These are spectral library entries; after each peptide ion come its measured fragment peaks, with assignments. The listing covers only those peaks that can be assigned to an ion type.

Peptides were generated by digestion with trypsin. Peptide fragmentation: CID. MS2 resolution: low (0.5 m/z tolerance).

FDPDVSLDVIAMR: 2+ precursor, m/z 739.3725
377.1 [69] "y3";
490.2 [52] "y4";
574.2 [226] "b5";
608.4 [999] "y11(2+)";
661.2 [72] "b6";
704.2 [126] "y6";
705.2 [69] "y6 M+1";
730.6 [132] "prec-H2O(2+)";
861.3 [50] "a8";
889.4 [81] "b8";
890.5 [58] "b8 M+1";
904.4 [178] "y8";
905.4 [113] "y8 M+1";
1003.6 [82] "y9"
Estimated confidence: 99%

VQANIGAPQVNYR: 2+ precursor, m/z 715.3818
452.2 [176] "y3";
498.2 [117] "a5";
509.2 [291] "b5-NH3";
510.2 [102] "b5-NH3 M+1";
526.3 [394] "b5";
527.3 [149] "b5 M+1";
534.2 [100] "y4-NH3";
566.2 [151] "b6-NH3 or y10(2+)";
601.9 [174] "y11(2+)";
626.2 [116] "a7";
636.2 [95] "b7-H2O";
637.3 [485] "b7-NH3";
638.3 [219] "b7-NH3 M+1";
654.2 [290] "b7";
655.2 [119] "b7 M+1";
661.3 [143] "y5-H2O";
706.1 [547] "prec-H2O(2+)";
776.3 [959] "y6";
777.4 [542] "y6 M+1";
847.4 [208] "y7";
904.4 [999] "y8";
905.3 [630] "y8 M+1";
1017.4 [115] "y9";
1131.5 [112] "y10";
1202.5 [107] "y11"
Estimated confidence: 99%